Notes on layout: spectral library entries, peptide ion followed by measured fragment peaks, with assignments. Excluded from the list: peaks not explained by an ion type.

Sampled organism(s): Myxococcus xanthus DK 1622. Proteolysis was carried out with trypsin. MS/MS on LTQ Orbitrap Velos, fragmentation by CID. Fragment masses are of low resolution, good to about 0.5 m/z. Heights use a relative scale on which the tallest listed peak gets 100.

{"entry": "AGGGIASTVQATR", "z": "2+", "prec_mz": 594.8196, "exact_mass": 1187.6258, "msms": [[243.19, 8, "b4"], [276.16, 8, "y2"], [328.20, 29, "a5"], [347.20, 13, "y3"], [356.18, 26, "b5"], [357.32, 8, "b5+i"], [399.24, 15, "a6"], [409.27, 8, "b6-18"], [427.38, 17, "b6"], [475.24, 14, "y4"], [496.23, 10, "b7-18"], [514.24, 5, "b7"], [559.50, 5, "y12(2+)"], [574.38, 15, "y5"], [575.41, 5, "y5+i"], [585.99, 31, "prec-18(2+)"], [675.40, 17, "y6"], [676.42, 9, "y6+i"], [762.44, 61, "y7"], [763.37, 17, "y7+i"], [815.36, 6, "y8-18"], [833.49, 100, "y8"], [834.46, 27, "y8+i"], [946.56, 5, "y9"], [1014.67, 5, "b12"]]}
P(correct): 99%

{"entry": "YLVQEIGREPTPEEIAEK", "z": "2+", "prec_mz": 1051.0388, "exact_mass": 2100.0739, "msms": [[347.14, 26, "y3"], [460.21, 41, "y4"], [678.41, 23, "y12(2+)"], [815.42, 65, "y7"], [816.59, 23, "y7+i"], [959.56, 35, "b8"], [996.56, 14, "y9-17"], [1013.46, 54, "y9"], [1014.53, 22, "y9+i"], [1060.54, 19, "a9"], [1088.58, 62, "b9"], [1089.52, 47, "b9+i"], [1142.63, 16, "y10"], [1258.69, 17, "a11"], [1268.67, 17, "b11-18"], [1286.74, 100, "b11"], [1287.93, 66, "b11+i"], [1355.67, 52, "y12"], [1356.70, 26, "y12+i"], [1468.89, 35, "y13"], [1469.79, 16, "y13+i"], [1512.76, 29, "b13"], [1641.84, 53, "b14"], [1642.97, 28, "b14+i"], [1754.84, 30, "b15"], [1825.91, 21, "b16"], [1827.07, 25, "b16+i"], [1954.91, 14, "b17"]]}
P(correct): 98%

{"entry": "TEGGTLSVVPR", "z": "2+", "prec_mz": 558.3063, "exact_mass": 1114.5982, "msms": [[231.27, 17, "b2"], [255.21, 11, "y2-17"], [272.24, 41, "y2"], [371.31, 33, "y3"], [372.27, 12, "y3+i"], [470.34, 16, "y4"], [498.97, 7, "y10-18(2+)"], [541.23, 43, "b6-18"], [549.76, 100, "prec-18(2+)"], [628.38, 10, "b7-18"], [670.49, 17, "y6"], [671.53, 7, "y6+i"], [771.59, 9, "y7"], [826.53, 18, "b9-18"], [828.55, 11, "y8"], [844.59, 13, "b9"], [867.54, 8, "y9-18"], [885.63, 65, "y9"], [886.63, 27, "y9+i"]]}
P(correct): 99%

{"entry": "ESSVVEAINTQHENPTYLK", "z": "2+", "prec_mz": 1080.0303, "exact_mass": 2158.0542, "msms": [[423.49, 9, "y3"], [484.29, 13, "b5-18"], [613.43, 16, "b6-18"], [621.43, 46, "y5"], [622.39, 14, "y5+i"], [684.30, 24, "b7-18"], [685.15, 12, "b7-18+i"], [702.37, 13, "b7"], [717.48, 11, "y6-18"], [735.53, 19, "y6"], [864.50, 19, "y7"], [1001.54, 59, "y8"], [1012.52, 14, "b10-18"], [1129.83, 15, "y9"], [1230.60, 37, "y10"], [1231.67, 32, "y10+i"], [1326.70, 14, "y11-18"], [1344.67, 100, "y11"], [1345.83, 60, "y11+i"], [1424.72, 19, "b13"], [1440.76, 15, "y12-17"], [1457.71, 35, "y12"], [1521.87, 12, "b14-17"], [1528.75, 52, "y13"], [1529.89, 21, "y13+i"], [1538.93, 33, "b14"], [1539.91, 23, "b14+i"], [1639.90, 11, "y14-18"], [1657.99, 29, "y14"], [1659.13, 21, "y14+i"], [1736.85, 12, "b16"], [1900.02, 12, "b17"], [1900.92, 9, "b17+i"]]}
P(correct): 99%

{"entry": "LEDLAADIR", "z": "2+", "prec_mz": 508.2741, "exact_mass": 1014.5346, "msms": [[175.22, 5, "y1"], [215.13, 16, "a2"], [243.15, 29, "b2"], [288.24, 24, "y2"], [358.15, 21, "b3"], [359.28, 6, "b3+i"], [403.30, 14, "y3"], [404.10, 2, "y3+i"], [471.41, 20, "b4"], [472.48, 2, "b4+i"], [474.30, 43, "y4"], [475.40, 8, "y4+i"], [499.30, 9, "prec-18(2+)"], [514.35, 3, "a5"], [524.50, 2, "b5-18"], [542.51, 17, "b5"], [543.51, 2, "b5+i"], [545.36, 47, "y5"], [546.36, 12, "y5+i"], [613.42, 11, "b6"], [614.50, 2, "b6+i"], [658.48, 17, "y6"], [659.63, 3, "y6+i"], [728.45, 11, "b7"], [729.38, 5, "b7+i"], [773.51, 100, "y7"], [774.66, 29, "y7+i"], [841.50, 2, "b8"], [902.66, 6, "y8"], [903.77, 3, "y8+i"]]}
P(correct): 99%

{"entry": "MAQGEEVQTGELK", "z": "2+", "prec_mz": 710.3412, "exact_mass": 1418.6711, "msms": [[446.26, 39, "y4"], [517.43, 41, "b5"], [547.27, 46, "y5"], [609.35, 100, "y11(2+)"], [645.10, 36, "y12(2+)"], [675.35, 78, "y6"], [676.42, 41, "y6+i"], [745.32, 29, "b7"], [774.62, 63, "y7"], [903.52, 69, "y8"], [904.46, 30, "y8+i"], [1031.55, 26, "b10"], [1032.71, 28, "y9"], [1089.79, 75, "y10"], [1090.63, 56, "y10+i"]]}
P(correct): 99%